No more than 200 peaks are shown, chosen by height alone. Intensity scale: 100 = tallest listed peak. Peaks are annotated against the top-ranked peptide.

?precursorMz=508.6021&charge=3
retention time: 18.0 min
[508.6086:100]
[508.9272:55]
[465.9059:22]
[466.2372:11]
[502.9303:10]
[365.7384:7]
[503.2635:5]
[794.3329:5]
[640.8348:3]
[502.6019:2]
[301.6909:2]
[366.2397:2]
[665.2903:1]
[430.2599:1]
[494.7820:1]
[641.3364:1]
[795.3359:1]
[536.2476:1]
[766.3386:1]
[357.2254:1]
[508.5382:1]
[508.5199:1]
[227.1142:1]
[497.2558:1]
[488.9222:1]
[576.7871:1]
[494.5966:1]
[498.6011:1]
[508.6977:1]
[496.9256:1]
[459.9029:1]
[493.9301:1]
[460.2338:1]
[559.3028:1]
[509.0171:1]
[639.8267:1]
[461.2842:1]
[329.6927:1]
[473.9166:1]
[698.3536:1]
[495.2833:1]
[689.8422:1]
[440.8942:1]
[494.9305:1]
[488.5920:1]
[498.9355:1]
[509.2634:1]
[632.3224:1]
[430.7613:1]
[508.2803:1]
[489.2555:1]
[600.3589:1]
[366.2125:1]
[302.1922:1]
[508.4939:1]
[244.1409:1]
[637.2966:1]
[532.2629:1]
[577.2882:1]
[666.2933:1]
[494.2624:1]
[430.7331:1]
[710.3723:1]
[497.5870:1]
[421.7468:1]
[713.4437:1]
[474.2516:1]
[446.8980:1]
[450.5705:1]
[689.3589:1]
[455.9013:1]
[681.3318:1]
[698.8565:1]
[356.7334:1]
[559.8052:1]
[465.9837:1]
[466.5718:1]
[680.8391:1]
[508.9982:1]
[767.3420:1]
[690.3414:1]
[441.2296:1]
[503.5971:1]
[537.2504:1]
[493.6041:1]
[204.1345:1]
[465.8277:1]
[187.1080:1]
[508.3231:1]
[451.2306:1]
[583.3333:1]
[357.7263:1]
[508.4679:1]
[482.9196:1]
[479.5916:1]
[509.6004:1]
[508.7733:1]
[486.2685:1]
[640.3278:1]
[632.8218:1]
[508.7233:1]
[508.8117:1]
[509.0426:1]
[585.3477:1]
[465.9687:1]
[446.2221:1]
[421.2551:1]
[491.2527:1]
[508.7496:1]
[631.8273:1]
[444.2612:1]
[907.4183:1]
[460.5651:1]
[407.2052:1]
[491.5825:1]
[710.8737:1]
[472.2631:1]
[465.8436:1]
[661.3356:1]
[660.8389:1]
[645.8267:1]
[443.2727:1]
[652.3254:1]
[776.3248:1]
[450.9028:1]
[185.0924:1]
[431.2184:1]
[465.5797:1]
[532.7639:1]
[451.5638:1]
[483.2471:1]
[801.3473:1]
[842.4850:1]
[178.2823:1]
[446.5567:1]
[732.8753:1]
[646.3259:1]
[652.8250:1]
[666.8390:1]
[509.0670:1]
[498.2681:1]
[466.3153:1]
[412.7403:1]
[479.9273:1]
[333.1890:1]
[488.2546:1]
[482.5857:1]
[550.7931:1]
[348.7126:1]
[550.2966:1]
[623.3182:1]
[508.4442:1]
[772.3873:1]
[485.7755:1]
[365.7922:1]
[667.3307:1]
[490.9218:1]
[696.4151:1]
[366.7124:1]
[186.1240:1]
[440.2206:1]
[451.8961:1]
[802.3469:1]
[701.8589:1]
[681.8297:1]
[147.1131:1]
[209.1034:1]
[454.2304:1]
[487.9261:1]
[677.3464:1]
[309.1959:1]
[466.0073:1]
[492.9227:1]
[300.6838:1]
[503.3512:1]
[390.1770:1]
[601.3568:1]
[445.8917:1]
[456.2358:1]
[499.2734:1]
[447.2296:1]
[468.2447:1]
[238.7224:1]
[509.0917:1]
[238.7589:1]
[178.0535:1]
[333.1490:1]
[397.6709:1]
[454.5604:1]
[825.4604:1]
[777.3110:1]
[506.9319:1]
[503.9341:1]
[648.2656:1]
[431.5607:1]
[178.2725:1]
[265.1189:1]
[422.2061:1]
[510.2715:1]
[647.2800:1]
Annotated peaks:
parent-NH3+++	502.9303
y6++	365.7384
parent-NH3+++ 13C	503.2635
b6	794.3329
y10++	640.8348
parent-H2O+++	502.6019
y6++ 13C	366.2397
b5	665.2903
y7++	430.2599
y8++	494.7820
y10++ 13C	641.3364
b6 13C	795.3359
b4	536.2476
a6	766.3386
y6-NH3++	357.2254
b2-NH3	227.1142
y9++	559.3028
y4	461.2842
y8++ 13C	495.2833
y10-NH3++	632.3224
y7++ 13C	430.7613
y5-NH3	600.3589
b2	244.1409
a5	637.2966
b8++	532.2629
b5 13C	666.2933
y11-NH3++	710.3723
y7-NH3++	421.7468
y6-NH3	713.4437
y6-H2O++	356.7334
y9++ 13C	559.8052
b11-NH3++	680.8391
a6 13C	767.3420
parent-NH3+++ 13C2	503.5971
b4 13C	537.2504
y2	204.1345
y2-NH3	187.1080
y6-NH3++ 13C	357.7263
y11+++	479.5916
y8-NH3++	486.2685
y10-NH3++ 13C	632.8218
y7-H2O++	421.2551
y10-H2O++	631.8273
y4-NH3	444.2612
b7	907.4183
b3	407.2052
y11-NH3++ 13C	710.8737
b10++ 13C	661.3356
b10++	660.8389
y4-H2O	443.2727
b10-NH3++	652.3254
b6-H2O	776.3248
b8++ 13C	532.7639
y7-NH3	842.4850
b10-NH3++ 13C	652.8250
y11+++ 13C	479.9273
y9-NH3++	550.7931
y9-H2O++	550.2966
y8-H2O++	485.7755
y2-H2O	186.1240
y1	147.1131
y5++	309.1959
y5-NH3++	300.6838
b3-NH3	390.1770
y5-NH3 13C	601.3568
b5++	333.1490
b6++	397.6709
b6-NH3	777.3110
parent-NH3+++ 13C3	503.9341
b5-NH3	648.2656
b5-H2O	647.2800
ID: SRYEEELRTRGK
Probability: 0.99
Chemical formula: C63H106N22O22 | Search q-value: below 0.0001

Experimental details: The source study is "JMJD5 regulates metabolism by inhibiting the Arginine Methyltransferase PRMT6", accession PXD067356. The study covers Homo sapiens and Mus musculus. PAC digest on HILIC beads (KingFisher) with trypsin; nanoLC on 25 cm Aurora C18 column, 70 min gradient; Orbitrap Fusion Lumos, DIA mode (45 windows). Experimental condition: genotype: JMJD5 catalytically dead mutant. Proteins were subjected to digestion with trypsin. Instrument used: Orbitrap Fusion Lumos. Fragmentation used: HCD.